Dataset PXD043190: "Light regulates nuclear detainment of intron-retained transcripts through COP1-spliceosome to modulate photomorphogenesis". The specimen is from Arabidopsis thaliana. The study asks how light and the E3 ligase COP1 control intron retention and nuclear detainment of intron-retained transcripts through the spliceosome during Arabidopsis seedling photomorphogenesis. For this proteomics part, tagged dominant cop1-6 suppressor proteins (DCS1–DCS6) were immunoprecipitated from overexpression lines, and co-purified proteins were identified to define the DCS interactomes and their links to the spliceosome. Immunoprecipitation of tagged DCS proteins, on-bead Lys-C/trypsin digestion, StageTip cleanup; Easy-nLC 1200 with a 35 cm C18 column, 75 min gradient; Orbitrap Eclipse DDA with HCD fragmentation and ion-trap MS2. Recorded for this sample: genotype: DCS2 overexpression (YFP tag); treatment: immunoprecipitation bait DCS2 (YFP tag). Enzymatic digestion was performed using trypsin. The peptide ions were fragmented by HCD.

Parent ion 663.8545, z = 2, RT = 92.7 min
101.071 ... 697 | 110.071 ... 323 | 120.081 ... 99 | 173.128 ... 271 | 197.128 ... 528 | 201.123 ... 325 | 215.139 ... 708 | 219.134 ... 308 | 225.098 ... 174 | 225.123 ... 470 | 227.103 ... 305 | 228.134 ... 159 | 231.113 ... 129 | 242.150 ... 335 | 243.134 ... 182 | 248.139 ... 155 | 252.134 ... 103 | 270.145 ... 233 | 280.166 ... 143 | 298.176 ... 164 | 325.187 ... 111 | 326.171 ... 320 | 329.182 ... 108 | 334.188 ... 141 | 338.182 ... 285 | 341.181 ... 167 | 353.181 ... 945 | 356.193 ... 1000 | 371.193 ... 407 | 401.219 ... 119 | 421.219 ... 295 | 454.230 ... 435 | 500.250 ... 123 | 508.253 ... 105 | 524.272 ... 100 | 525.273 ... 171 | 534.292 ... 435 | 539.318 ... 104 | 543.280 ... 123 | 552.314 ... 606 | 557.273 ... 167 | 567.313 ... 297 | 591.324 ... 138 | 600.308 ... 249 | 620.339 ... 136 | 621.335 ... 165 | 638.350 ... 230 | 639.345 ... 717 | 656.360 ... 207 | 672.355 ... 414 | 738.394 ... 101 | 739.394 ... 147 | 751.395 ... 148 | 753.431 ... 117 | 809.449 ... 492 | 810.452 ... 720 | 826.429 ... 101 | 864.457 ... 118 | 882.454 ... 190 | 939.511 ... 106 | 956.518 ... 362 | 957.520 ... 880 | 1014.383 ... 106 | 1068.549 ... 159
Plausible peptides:
  ELQFGISPVHSI (99%)
Molecular formula: C61H95N15O18; Calculated mass: 1325.6980 Da; Precursor mass error: -2.6 ppm; Share of listed intensity explained: 55%; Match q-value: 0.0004; Termini: one end was not made by the enzyme; Residues whose order the peaks leave open: E1-L2, G5-I6, P8-V9, S11-I12
Peaks accounted for: y3+ = 356.193, b3-H2O+ = 353.181, y6+ = 639.345, a2+ = 215.139, immonium Q = 101.071, y5+ = 552.314, int PV = 197.128, y8+ = 809.449, b2-H2O+ = 225.123, b3+ = 371.193, y9+ = 956.518, int LQ = 242.150, y2-H2O+ = 201.123, immonium H = 110.071, y2+ = 219.134, int SPVH = 421.219, y3-H2O+ = 338.182, b2+ = 243.134, int HS = 225.098, b5-H2O+ = 557.273, y6-H2O+ = 621.335, int ISP = 298.176, int ISP-H2O = 280.166, int PVH = 334.188, b4-H2O+ = 500.250, immonium F = 120.081